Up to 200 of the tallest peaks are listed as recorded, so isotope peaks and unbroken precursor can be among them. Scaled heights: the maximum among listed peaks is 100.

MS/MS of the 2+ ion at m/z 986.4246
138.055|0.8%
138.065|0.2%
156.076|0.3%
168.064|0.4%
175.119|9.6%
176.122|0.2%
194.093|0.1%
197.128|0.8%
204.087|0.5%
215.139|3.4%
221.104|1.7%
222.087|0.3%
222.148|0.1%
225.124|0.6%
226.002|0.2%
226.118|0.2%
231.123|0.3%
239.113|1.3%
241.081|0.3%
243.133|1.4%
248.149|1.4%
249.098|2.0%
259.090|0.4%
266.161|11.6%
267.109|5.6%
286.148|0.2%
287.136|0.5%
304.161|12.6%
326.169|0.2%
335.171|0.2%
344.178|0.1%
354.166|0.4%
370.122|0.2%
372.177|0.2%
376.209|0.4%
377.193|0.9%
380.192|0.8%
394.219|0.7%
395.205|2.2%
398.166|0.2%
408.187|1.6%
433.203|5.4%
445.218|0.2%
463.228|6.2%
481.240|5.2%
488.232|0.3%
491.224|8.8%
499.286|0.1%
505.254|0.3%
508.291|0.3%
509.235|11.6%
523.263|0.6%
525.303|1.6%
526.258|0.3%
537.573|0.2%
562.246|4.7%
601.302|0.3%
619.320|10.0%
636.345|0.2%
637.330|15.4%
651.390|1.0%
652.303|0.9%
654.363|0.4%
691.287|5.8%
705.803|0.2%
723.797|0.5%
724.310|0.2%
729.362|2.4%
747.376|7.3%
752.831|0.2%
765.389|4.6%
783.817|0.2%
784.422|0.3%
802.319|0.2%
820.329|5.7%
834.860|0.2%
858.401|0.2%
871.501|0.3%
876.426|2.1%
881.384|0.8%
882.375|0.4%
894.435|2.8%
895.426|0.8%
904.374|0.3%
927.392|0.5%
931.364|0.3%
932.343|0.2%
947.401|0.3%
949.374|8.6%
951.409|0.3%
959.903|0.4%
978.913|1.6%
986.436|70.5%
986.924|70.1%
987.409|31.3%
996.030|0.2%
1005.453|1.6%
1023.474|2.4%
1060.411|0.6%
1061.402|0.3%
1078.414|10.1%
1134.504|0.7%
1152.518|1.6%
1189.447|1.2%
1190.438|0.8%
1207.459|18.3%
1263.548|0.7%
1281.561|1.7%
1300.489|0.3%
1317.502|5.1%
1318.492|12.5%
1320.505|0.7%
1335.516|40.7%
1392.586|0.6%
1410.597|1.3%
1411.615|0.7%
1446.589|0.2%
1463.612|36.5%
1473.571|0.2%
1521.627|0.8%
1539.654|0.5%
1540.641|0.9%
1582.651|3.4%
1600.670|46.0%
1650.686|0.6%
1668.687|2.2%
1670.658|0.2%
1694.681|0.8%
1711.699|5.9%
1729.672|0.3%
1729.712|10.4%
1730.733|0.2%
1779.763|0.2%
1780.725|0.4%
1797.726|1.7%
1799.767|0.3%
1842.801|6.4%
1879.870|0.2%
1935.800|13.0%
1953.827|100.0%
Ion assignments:
* 175.119 = y1 +R
* 304.161 = y2 +E
* 433.203 = y3 +E
* 562.246 = y4 +E
* 691.287 = y5 +E
* 820.329 = y6 +E
* 949.374 = y7 +E
* 1078.414 = y8 +E
* 1207.459 = y9 +E
* 1335.516 = y10 +Q
* 1463.612 = y11 +K
* 1600.670 = y12 +H
* 1729.712 = y13 +E
* 1842.801 = y14 +L
* 243.133 = b2 +EL
* 372.177 = b3 +E
* 509.235 = b4 +H
* 637.330 = b5 +K
* 765.389 = b6 +Q
* 894.435 = b7 +E
* 1023.474 = b8 +E
* 1152.518 = b9 +E
* 1281.561 = b10 +E
* 1410.597 = b11 +E
* 705.803 = b11++
* 1539.654 = b12 +E
* 1668.687 = b13 +E
* 1797.726 = b14 +E
* 286.148 = y2-H2O
* 287.136 = y2-NH3
* 802.319 = y6-H2O
* 931.364 = y7-H2O
* 932.343 = y7-NH3
* 1060.411 = y8-H2O
* 1189.447 = y9-H2O
* 1317.502 = y10-H2O
* 1318.492 = y10-NH3
* 1446.589 = y11-NH3
* 723.797 = y11-NH3++
* 1582.651 = y12-H2O
* 1711.699 = y13-H2O
* 225.124 = b2-H2O
* 354.166 = b3-H2O
* 491.224 = b4-H2O
* 619.320 = b5-H2O
* 747.376 = b6-H2O
* 876.426 = b7-H2O
* 1005.453 = b8-H2O
* 1134.504 = b9-H2O
* 1263.548 = b10-H2O
* 1392.586 = b11-H2O
* 1521.627 = b12-H2O
* 1650.686 = b13-H2O
* 215.139 = a2
* 344.178 = a3
* 481.240 = a4
* 239.113 = internal EH-CO
* 241.081 = internal EE-H2O
* 249.098 = internal EH-H2O
* 259.090 = internal EE
* 266.161 = internal HK
* 267.109 = internal EH
* 377.193 = internal EHK-H2O
* 380.192 = internal LEH
* 394.219 = internal HKQ
* 395.205 = internal EHK
* 508.291 = internal LEHK
* 523.263 = internal EHKQ
* 176.122 = y1 13C
First choice: ELEHKQEEEEEEEER
Posterior probability: 99%
Mods: none; Error: +0.3 ppm; Explained intensity: 53%; Bonds covered: 14 of 14; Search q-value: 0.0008; Observed mass: 1970.835 Da; Stretches of unproven order: none

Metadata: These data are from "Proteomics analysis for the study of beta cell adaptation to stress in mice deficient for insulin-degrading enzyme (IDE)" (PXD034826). The sample was taken from Mus musculus. Islets (~100 per mouse) lysed in RIPA, ethanol-precipitated, reduced/alkylated (TCEP/CAA), trypsin digested; nanoLC on 50 cm C18 column, 180 min gradient, Q Exactive Plus, top-10 data-dependent HCD, triplicate injections. Recorded for this sample: strain: NOD; material: pancreatic islets. Enzymatic digestion was performed using trypsin. Processing: isotope clusters collapsed and converted to charge 1; other peaks left as measured.